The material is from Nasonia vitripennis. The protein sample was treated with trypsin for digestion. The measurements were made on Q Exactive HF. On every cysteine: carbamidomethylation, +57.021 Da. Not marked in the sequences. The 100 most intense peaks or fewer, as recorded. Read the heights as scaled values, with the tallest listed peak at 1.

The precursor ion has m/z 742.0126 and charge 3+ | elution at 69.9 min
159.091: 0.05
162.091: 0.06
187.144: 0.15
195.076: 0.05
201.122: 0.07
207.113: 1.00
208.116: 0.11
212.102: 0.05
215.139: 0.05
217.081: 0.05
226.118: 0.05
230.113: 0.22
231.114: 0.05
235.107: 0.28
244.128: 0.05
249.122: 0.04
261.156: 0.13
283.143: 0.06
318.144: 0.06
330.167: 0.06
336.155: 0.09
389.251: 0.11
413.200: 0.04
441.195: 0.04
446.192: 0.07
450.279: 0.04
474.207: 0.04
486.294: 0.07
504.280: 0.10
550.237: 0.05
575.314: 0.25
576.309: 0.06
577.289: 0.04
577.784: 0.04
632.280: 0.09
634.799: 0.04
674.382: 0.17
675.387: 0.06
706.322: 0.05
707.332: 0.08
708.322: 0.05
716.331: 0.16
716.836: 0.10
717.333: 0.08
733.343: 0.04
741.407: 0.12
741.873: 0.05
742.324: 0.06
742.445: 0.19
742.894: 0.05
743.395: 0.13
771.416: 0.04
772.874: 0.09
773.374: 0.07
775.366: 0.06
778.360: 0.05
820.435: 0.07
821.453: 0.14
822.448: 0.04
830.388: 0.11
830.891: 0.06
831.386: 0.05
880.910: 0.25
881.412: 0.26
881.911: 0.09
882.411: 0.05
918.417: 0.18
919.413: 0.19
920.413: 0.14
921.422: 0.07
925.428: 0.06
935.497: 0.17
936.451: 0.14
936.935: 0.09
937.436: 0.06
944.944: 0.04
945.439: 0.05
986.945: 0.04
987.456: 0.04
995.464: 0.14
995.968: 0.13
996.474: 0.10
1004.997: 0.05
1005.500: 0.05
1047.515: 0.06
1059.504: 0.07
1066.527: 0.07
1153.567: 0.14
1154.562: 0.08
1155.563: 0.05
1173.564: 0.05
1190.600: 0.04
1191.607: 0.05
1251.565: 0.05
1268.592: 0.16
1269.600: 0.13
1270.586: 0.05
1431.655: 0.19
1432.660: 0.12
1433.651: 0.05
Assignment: SFTQTDIYDSMNFVADKNK - 0.99
Mods: none; Molecular formula: C97H146N24O34S; Monoisotopic mass: 2223.0154 Da; Mass error: +0.3 ppm; Bonds covered: 16 of 18; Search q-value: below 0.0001; Precursor neutral mass: 2223.016 Da
Annotation: 207.113 a2, 208.116 a2 M+1, 212.102 int(TQ-H2O), 217.081 int(TD), 230.113 int(TQ), 231.114 int(FT-H2O), 235.107 b2, 244.128 y2-NH3, 249.122 int(FT), 261.156 y2, 318.144 b3-H2O, 330.167 int(TDI), 336.155 b3, 389.251 y3, 504.280 y4, 575.314 y5, 577.289 y10²⁺, 634.799 y11²⁺, 674.382 y6, 675.387 y6 M+1, 707.332 y12-H2O²⁺, 716.331 y12²⁺, 716.836 y12²⁺ M+1, 717.333 y12²⁺ M+2, 772.874 y13²⁺, 773.374 y13²⁺ M+1, 775.366 b7-H2O, 821.453 y7, 830.388 y14²⁺, 830.891 y14²⁺ M+1, 831.386 y14²⁺ M+2, 880.910 y15²⁺, 881.412 y15²⁺ M+1, 881.911 y15²⁺ M+2, 882.411 y15²⁺ M+3, 935.497 y8, 944.944 y16²⁺, 945.439 y16²⁺ M+1, 986.945 y17-NH3²⁺, 995.464 y17²⁺, 995.968 y17²⁺ M+1, 996.474 y17²⁺ M+2, 1066.527 y9, 1153.567 y10, 1154.562 y10 M+1, 1155.563 y10 M+2, 1251.565 y11-NH3, 1268.592 y11, 1269.600 y11 M+1, 1431.655 y12, 1432.660 y12 M+1, 1433.651 y12 M+2